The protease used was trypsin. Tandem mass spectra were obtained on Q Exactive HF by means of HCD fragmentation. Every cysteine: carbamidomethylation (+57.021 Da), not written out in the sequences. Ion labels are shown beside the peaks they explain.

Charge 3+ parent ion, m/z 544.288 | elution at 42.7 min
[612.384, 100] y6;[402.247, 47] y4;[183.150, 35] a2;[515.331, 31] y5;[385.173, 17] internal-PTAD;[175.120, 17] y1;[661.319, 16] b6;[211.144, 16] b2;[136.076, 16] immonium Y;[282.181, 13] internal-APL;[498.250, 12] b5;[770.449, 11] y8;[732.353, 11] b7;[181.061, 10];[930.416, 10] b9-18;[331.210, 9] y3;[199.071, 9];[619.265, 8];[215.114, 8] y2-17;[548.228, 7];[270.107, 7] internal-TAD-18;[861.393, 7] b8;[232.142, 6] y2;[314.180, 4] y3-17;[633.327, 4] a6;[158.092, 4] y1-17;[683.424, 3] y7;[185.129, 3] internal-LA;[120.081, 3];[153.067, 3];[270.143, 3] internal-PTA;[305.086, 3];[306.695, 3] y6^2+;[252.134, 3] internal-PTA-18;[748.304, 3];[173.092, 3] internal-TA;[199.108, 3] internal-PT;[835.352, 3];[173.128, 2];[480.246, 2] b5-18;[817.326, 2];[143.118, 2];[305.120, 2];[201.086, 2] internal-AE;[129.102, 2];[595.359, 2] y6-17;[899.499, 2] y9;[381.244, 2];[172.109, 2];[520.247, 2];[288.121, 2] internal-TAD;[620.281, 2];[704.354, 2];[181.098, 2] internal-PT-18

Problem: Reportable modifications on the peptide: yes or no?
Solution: Nope.

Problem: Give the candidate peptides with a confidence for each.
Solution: IPTADYAESAPLAVGR - 0.98